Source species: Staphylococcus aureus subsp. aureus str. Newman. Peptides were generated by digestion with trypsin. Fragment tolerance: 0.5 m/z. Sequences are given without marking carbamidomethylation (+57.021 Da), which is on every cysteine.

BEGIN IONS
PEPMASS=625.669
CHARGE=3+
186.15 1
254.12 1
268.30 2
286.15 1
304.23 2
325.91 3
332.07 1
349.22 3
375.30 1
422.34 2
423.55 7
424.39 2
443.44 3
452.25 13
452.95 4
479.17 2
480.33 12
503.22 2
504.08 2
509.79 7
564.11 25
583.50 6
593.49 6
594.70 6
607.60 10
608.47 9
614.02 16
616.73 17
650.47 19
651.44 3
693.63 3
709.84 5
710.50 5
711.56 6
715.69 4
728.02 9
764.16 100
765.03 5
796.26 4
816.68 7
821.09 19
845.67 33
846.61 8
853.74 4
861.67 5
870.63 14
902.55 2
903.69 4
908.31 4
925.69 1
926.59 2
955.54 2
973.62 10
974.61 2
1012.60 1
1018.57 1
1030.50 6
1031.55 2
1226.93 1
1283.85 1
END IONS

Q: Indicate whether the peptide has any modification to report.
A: Yes, this peptide carries a heavy SILAC label on K8 and a heavy SILAC label on K16.

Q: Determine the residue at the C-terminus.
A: That is lysine (K).

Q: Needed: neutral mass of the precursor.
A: 1873.985 Da, calculated as (m/z − 1.00728) × 3.

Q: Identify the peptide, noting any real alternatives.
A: ANYPQLNK(+8)EVQQGEIK(+8) - near certain

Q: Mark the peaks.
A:
- y13(2+), 764.16
- y14(2+), 845.67
- y14(3+), 564.11
- y13(3+), 509.79
- b10(2+), 583.50
- b12(2+), 711.56
- y6, 710.50
- y12(2+), 715.69
- b3, 349.22